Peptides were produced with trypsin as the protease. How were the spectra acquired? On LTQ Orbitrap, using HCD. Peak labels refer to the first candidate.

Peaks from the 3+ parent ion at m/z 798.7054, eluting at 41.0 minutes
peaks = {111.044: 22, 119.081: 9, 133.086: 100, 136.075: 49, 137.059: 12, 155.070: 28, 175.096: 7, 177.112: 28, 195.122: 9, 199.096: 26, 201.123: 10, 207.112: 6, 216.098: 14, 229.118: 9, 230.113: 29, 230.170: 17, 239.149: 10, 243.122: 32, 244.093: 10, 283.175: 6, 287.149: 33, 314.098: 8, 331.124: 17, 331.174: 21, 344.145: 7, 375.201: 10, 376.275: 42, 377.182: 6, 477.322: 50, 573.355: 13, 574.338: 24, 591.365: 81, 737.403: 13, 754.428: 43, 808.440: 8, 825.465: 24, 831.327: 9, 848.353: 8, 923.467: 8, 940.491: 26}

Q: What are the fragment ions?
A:
136.075,Y immonium
201.123,int DL-CO
216.098,int SQ
229.118,int DL
230.113,b2+
230.170,whole tag
244.093,int NE
331.124,int SQD
344.145,int DLD
376.275,y1+
377.182,b3+
477.322,y2+
573.355,y3-H2O+
574.338,y3-NH3+
591.365,y3+
737.403,y4-NH3+
754.428,y4+
808.440,y5-NH3+
825.465,y5+
831.327,b7-NH3+
848.353,b7+
923.467,y6-NH3+
940.491,y6+

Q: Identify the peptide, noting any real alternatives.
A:
#1 TQFNNNEYSQDLDAYNTK[TMT6plex] [confident]